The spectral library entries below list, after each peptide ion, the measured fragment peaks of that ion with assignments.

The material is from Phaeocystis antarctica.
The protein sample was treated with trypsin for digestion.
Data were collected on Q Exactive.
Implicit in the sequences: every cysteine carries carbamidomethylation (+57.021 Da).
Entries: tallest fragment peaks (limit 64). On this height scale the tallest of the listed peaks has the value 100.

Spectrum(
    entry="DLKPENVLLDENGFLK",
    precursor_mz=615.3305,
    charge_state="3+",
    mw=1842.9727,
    x=[129.065,129.102,130.065,130.086,136.075,143.118,147.113,155.081,157.133,159.077,159.091,169.133,171.112,173.128,175.119,183.113,183.149,185.164,187.070,187.144,197.128,199.180,200.139,201.123,204.134,214.155,215.139,217.133,227.175,228.134,229.117,233.164,242.149,244.092,244.165,249.160,260.196,285.157,286.140,323.171,326.145,330.165,334.175,341.145,341.181,431.749,440.213,463.746,502.299,520.787,586.265,592.859,697.348,712.431,716.389,733.385,772.459,796.418,810.408,822.394,843.496,862.487,926.486,935.487],
    I=[11,100,11,31,89,44,52,18,9,9,40,10,22,11,40,19,11,18,17,11,25,51,11,70,11,18,11,10,12,9,45,11,54,9,37,23,24,9,24,11,19,9,32,11,11,10,22,25,11,10,23,11,43,10,10,20,23,38,10,39,35,82,64,47],
    annotation=["","y1-18","","y1-17","","","y1","","","","","","","","","","","","","","","","","a2","y3^2+","","","","","","b2","","","","","","y2","","","","","","","int PEN","","","int PENV","","","","","","b6","","","","","b7","","y7","","","","y8"]
)
Match confidence: 99%

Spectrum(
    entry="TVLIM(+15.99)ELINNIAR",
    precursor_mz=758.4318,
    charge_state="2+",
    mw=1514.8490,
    x=[120.081,129.102,130.086,136.075,147.112,173.128,175.118,180.101,183.148,197.127,199.179,201.122,211.143,215.138,227.174,243.133,245.111,246.155,249.088,261.126,269.185,276.169,277.084,284.087,294.180,296.196,300.153,314.206,326.169,342.177,359.238,374.209,390.167,399.293,409.206,415.182,427.291,473.280,503.250,513.290,538.285,545.287,569.829,570.299,587.323,616.335,700.406,782.922,813.490,824.943,924.525,925.509,929.508,942.532,998.545,1015.536,1016.036,1025.568,1089.568,1138.653,1202.654,1251.738,1315.733,1564.845],
    I=[10,16,7,4,13,69,16,11,5,7,22,100,4,47,8,23,3,13,4,8,6,4,12,4,31,4,3,48,4,5,4,7,17,3,12,3,4,10,10,4,6,6,4,4,37,4,45,5,31,3,4,4,14,44,6,5,7,54,32,24,11,14,6,4],
    annotation=["","","","","","a2","y1","","","","int LI-28","b2","","int EL-28","int LI","int EL","","y2","int M(+15.99)E-28","int IM(+15.99)","","","int M(+15.99)E","","","b3-18","","b3","","int INN","y3","int LIM(+15.99)","int IM(+15.99)E","a4","","","b4","y4","int LIM(+15.99)E","y9-64^2+","","y9^2+","","y5-17","y5","","y6","","y7","","y8-18","y8-17","","y8","","","","b9-18","y9","y10-64","y10","y11-64","y11",""]
)
Match confidence: 99%

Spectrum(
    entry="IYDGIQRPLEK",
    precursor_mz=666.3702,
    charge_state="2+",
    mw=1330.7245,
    x=[101.071,110.072,115.087,120.081,129.066,129.102,130.086,131.118,136.076,143.117,147.113,159.112,169.097,171.112,173.128,175.119,185.055,186.087,187.107,201.123,202.082,230.077,242.149,249.159,257.123,258.145,276.155,277.154,283.142,315.165,343.160,347.191,446.261,456.290,457.293,470.780,480.713,484.794,486.291,609.826,651.317,661.326,682.344,682.674,686.431,687.438,766.344,770.446,801.523,845.437,856.539,857.542,858.549,913.412,940.557,978.429,986.594,987.606,1030.516,1031.507,1055.583,1076.462,1091.502,1218.637],
    I=[59,24,6,23,14,57,25,13,90,15,40,11,12,19,16,47,6,19,17,17,14,100,36,56,18,23,11,12,6,7,13,18,10,12,18,18,7,7,7,19,18,7,6,13,12,20,19,16,11,21,18,35,38,21,25,6,18,22,12,14,50,11,7,14],
    annotation=["Imm-Q","","","","","y1-18","y1-17","","Imm-Y","","y1","","","","","","","","","","","","","a2","","y2-18","y2","b2","","","","","","","","y8^2+","","","y4","y10^2+","","","","","","","","y6","","","","","","","y8","","","","","","y9","","","y10"]
)
Match confidence: 99%